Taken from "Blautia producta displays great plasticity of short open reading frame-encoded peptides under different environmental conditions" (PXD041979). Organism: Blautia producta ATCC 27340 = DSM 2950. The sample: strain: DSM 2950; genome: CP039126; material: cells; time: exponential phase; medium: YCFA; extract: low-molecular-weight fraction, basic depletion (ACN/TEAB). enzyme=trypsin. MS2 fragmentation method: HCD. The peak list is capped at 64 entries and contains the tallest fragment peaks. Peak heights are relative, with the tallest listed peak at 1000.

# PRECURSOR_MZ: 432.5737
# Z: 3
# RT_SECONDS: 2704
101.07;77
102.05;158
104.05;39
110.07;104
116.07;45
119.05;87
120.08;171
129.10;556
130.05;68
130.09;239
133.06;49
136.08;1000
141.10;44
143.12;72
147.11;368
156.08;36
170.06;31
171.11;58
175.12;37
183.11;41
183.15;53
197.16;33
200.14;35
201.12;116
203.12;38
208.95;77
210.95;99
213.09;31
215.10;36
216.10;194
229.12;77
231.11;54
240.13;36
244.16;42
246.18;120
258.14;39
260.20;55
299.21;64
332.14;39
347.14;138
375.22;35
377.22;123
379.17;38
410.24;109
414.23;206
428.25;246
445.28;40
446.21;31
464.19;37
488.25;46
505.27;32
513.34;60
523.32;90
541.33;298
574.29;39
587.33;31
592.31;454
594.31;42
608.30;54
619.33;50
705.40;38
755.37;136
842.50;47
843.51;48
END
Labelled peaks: 147.11 [y1+]; 246.18 [y2+]; 377.22 [y3+]; 505.27 [y4+]; 592.31 [y5+]; 755.37 [y6+]; 200.14 [b2+]; 299.21 [b3+]; 428.25 [b4+]; 541.33 [b5+]; 129.10 [y1-H2O+]; 130.09 [y1-NH3+]; 488.25 [y4-NH3+]; 574.29 [y5-H2O+]; 183.11 [b2-NH3+]; 141.10 [b3-H2O++]; 410.24 [b4-H2O+]; 523.32 [b5-H2O+]; 513.34 [a5+]; 143.12 [internal-AV-CO]; 171.11 [internal-AV]; 201.12 [internal-VE-CO]; 203.12 [internal-MV-CO]; 216.10 [internal-SQ]; 229.12 [internal-VE]; 231.11 [internal-MV]; 347.14 [internal-SQM]; 446.21 [internal-SQMV]; 101.07 [imm. Q]; 102.05 [imm. E]; 104.05 [imm. M]; 136.08 [imm. Y]
Candidate peptides:
  KAVEIYSQMVK (near certain)
Modified residues: none
Chemical formula: C58H98N14O17S
Theoretical neutral mass: 1294.6955 Da
Bonds covered: 9 of 10
Organism: Blautia producta
Neutral mass: 1294.699 Da